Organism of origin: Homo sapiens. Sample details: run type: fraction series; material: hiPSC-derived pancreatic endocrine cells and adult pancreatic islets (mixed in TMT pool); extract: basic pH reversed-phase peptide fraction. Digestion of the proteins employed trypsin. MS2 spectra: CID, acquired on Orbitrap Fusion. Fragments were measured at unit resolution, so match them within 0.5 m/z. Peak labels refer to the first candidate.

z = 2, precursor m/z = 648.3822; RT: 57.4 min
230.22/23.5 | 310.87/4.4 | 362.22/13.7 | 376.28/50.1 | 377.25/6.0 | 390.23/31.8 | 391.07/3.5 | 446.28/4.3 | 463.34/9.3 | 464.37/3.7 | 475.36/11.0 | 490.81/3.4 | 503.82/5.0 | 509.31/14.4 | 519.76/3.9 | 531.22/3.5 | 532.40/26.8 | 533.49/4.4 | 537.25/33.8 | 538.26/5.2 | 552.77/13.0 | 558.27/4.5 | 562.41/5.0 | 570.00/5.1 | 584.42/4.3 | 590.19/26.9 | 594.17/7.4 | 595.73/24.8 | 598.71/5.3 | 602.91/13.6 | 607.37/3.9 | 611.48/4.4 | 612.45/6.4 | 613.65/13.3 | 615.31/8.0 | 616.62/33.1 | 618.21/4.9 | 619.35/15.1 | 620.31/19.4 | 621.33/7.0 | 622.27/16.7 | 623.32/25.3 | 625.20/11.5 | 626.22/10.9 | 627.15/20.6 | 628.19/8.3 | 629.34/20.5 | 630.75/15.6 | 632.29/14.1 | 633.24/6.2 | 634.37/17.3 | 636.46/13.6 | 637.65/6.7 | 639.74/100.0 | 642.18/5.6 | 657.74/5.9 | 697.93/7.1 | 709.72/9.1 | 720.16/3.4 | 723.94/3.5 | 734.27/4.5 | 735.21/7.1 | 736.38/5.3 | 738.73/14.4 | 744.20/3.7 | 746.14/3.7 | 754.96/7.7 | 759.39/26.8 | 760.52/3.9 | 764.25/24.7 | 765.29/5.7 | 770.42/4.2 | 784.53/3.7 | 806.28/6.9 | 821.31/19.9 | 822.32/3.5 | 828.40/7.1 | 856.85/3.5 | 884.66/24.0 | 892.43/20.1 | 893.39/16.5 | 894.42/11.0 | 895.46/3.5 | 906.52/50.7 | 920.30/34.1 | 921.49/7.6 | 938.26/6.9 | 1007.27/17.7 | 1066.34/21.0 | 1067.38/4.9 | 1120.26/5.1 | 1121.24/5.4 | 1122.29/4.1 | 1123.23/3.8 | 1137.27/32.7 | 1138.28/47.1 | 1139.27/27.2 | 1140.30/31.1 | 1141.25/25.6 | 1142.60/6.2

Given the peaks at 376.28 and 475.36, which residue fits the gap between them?
Subtraction gives 99.08, which matches the residue mass of valine (V) (99.07).

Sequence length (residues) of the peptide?
It contains 7 residues.

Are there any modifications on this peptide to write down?
Yes (a TMT 6/10/11-plex tag on the N-terminus, carbamidomethylation on C1 and a TMT 6/10/11-plex tag on K7).

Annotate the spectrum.
y1 +K(tmt) 376.28
y2 +V 475.36
y3 +G 532.40
y5 +LN 759.39
y6 +F 906.52
b1 +(tmt)-C(cam) 390.23
b2 +F 537.25
b4 +LN 764.25
b5 +G 821.31
b6 +V 920.30
y4-17 629.34
b3-18 632.29
a1 362.22
a2 509.31
a3 622.27
precursor-18(2+) 639.74
y1+i 377.25
b1+i 391.07
y3+i 533.49
b2+i 538.26
b3-18+i 633.24
y5+i 760.52
b4+i 765.29
b5+i 822.32
b6+i 921.49

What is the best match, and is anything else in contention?
(tmt)-C(cam)FLNGVK(tmt)
Probability: 95%

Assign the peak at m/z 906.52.
The signal at m/z 906.52 is annotated y6: the last 6 residues (FLNGVK), charge 1+.

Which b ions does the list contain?
b1, b2, b4, b5 and b6.

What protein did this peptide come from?
H(+)/Cl(-) exchange transporter 7 (CLCN7, P51798), residues 211 to 217.

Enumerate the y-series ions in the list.
y1, y2, y3, y5 and y6.